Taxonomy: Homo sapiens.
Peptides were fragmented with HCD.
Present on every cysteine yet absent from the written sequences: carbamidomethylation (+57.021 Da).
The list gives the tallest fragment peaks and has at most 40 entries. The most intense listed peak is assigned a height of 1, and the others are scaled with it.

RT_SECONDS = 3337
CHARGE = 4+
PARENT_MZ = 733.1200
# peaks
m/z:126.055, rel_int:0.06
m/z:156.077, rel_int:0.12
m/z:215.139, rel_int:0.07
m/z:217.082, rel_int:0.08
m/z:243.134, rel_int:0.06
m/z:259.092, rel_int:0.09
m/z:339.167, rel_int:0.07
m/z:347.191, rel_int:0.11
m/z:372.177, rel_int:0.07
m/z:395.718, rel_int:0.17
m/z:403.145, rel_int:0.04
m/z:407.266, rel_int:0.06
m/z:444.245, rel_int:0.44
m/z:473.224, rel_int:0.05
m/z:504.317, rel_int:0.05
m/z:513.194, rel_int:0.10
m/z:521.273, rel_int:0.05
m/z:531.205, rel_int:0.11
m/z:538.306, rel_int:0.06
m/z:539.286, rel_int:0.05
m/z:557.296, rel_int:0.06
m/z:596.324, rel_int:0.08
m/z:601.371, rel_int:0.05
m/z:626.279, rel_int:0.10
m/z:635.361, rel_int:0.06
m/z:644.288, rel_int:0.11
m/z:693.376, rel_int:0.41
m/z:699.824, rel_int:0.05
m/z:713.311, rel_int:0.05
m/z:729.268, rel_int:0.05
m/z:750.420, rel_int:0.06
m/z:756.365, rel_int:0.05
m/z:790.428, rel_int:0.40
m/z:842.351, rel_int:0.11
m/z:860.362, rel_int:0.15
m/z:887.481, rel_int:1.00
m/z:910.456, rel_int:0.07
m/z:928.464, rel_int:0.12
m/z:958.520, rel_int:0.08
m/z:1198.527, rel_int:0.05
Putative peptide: TDGEGALSEPSATVTIEELAAPPPPVLMH (90%)
Elemental formula: C128H205N31O45S; Organism: Homo sapiens
Assignments:
mz,ion
156.077,y1
215.139,int TI
217.082,b2
243.134,int IE
259.092,int EE
347.191,y6 2+
372.177,int IEE
395.718,y7 2+
403.145,b4
407.266,int PPVL
444.245,y8 2+
473.224,int TIEE
504.317,int PPPVL
513.194,b6-H2O
531.205,b6
538.306,int PPVLM
557.296,int PSATVT
596.324,y5
601.371,int PPPPVL
626.279,b7-H2O
635.361,int PPPVLM
644.288,b7
693.376,y6
713.311,b8-H2O
790.428,y7
842.351,b9-H2O
860.362,b9
887.481,y8
958.520,y9
1198.527,b13-H2O